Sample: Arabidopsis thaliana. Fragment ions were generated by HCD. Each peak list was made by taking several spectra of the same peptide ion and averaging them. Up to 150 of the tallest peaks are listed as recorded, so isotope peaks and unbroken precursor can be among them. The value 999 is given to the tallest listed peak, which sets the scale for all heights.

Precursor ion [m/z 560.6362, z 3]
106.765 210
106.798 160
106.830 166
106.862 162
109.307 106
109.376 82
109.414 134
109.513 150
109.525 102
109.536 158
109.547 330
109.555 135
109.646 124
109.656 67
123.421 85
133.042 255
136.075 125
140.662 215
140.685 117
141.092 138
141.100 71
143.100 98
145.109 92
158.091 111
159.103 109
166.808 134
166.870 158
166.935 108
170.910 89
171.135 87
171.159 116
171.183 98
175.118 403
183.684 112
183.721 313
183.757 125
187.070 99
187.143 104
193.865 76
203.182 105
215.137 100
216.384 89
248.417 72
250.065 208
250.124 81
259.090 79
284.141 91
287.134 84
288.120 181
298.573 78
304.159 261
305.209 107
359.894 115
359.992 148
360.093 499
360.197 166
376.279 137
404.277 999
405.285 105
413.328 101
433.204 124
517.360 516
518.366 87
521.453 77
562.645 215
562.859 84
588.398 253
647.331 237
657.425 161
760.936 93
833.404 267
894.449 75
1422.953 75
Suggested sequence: (itraq8)-VIAC(cam)VGETLEER - 99%
Modified residues: an iTRAQ 8-plex tag on the N-terminus and carbamidomethylation on C4
Molecular formula: C64[13C]7H122N19[15N]O24S
Calculated mass: 1678.8867 Da
Explained intensity: 36%
Bonds covered: 8 of 11
Protein match: Triosephosphate isomerase, cytosolic (CTIMC, P48491)
Order taken from the database: C4-V5, G6-E7, T8-L9
Peaks accounted for:
133.04  imm. C(cam)
158.09  y1-NH3
175.12  y1
287.13  y2-NH3
288.12  internal GET
304.16  y2
305.21  tag ion
376.28  a1
404.28  b1
405.29  b1+i
433.20  y3
517.36  b2
518.37  b2+i
588.40  b3
647.33  y5
833.40  y7